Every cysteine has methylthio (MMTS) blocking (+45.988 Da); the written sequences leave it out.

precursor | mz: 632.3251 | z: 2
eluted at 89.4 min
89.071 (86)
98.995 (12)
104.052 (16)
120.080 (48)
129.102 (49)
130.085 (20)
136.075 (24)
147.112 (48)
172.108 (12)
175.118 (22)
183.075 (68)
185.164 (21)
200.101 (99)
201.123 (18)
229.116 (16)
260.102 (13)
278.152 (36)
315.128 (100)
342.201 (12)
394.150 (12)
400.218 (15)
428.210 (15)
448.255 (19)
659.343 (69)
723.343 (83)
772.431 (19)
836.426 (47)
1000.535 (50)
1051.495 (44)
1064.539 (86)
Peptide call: AQDLIM[Oxidation]QGIMK
Match probability: 99%
PTMs: oxidation on M6; Calculated monoisotopic mass: 1262.6363 Da; Error: -0.5 ppm; Bonds covered: 7 of 10; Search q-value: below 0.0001; Protein match: Nicotinate phosphoribosyltransferase (NPT1, P39683); Position in protein: 187-197; Species: Saccharomyces cerevisiae; Precursor neutral mass: 1262.636 Da
Marked peaks:
89.071 (86) none
98.995 (12) none
104.052 (16) Imm-M
120.080 (48) none
129.102 (49) y1-18
130.085 (20) y1-17
136.075 (24) none
147.112 (48) y1
172.108 (12) a2
175.118 (22) none
183.075 (68) b2-17
185.164 (21) none
200.101 (99) b2
201.123 (18) DL-28 internal
229.116 (16) DL internal
260.102 (13) none
278.152 (36) y2
315.128 (100) b3
342.201 (12) DLI internal
394.150 (12) none
400.218 (15) a4
428.210 (15) b4
448.255 (19) y4
659.343 (69) none
723.343 (83) y6
772.431 (19) y7-64
836.426 (47) y7
1000.535 (50) y9-64
1051.495 (44) none
1064.539 (86) y9

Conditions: Species of origin: Saccharomyces cerevisiae. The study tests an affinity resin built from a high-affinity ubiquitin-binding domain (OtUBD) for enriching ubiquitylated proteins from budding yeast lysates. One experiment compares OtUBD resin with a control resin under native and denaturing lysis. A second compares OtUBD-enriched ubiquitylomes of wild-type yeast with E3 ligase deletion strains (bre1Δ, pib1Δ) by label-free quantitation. Experimental condition: material: whole cell lysate, affinity pulldown eluate; medium: YPD; time: mid-exponential phase. Cleaved with trypsin. Source instrument: Q Exactive.